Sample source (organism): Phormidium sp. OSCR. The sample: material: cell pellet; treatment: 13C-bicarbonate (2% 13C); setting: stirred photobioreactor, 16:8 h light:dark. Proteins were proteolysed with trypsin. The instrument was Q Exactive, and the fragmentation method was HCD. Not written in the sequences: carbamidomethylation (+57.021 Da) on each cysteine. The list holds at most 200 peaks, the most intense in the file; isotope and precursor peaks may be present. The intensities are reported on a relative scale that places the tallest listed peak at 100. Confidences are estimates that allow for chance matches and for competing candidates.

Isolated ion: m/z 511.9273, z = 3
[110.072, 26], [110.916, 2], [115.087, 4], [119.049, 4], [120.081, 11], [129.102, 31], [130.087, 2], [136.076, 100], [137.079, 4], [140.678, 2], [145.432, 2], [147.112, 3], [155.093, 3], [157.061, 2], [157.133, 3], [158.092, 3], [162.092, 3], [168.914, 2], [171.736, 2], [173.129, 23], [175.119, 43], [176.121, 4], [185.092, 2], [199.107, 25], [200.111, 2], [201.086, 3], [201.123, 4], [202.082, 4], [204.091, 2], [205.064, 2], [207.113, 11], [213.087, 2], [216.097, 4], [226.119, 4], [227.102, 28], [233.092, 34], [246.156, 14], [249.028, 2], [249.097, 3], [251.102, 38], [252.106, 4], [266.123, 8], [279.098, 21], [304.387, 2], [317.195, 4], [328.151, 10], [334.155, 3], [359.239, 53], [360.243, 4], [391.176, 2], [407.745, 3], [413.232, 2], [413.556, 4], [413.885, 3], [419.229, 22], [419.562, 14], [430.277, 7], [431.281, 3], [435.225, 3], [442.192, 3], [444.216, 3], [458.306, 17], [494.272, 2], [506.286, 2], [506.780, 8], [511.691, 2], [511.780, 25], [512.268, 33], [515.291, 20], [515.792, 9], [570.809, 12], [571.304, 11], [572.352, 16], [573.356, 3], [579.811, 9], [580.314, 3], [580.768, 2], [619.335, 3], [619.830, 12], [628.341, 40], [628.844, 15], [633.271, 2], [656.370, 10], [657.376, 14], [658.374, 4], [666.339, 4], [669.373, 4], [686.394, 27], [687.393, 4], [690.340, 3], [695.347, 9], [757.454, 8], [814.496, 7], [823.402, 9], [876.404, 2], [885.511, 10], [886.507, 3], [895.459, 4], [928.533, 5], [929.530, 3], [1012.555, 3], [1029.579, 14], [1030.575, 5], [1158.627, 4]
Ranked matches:
1. YDPETNKNNVLAR (confidence 99%)
PTMs: none
Molecular formula: C65H104N20O23
Error: +1.1 ppm
Explained intensity: 62%
Backbone bonds with an ion: 11 of 12
Cleavage: one end was not made by the enzyme
Order not shown by the fragments: Y1-D2
Ion assignments:
175.119,y1
246.156,y2
359.239,y3
458.306,y4
572.352,y5
686.394,y6
814.496,y7
407.745,y7++
928.533,y8
1029.579,y9
515.291,y9++
1158.627,y10
579.811,y10++
628.341,y11++
419.229,y11+++
279.098,b2
158.092,y1-NH3
669.373,y6-NH3
1012.555,y9-NH3
506.286,y9-H2O++
506.780,y9-NH3++
570.809,y10-H2O++
619.335,y11-H2O++
619.830,y11-NH3++
251.102,a2
185.092,internal DP-CO
199.107,internal PE-CO
213.087,internal DP
216.097,internal TN
227.102,internal PE
328.151,internal PET
442.192,internal PETN
136.076,imm Y
137.079,imm Y iso1
176.121,y1 iso1
200.111,internal PE-CO iso1
252.106,a2 iso1
360.243,y3 iso1
419.562,y11+++ iso1
515.792,y9++ iso1
573.356,y5 iso1
580.314,y10++ iso1
628.844,y11++ iso1
687.393,y6 iso1
929.530,y8 iso1
1030.575,y9 iso1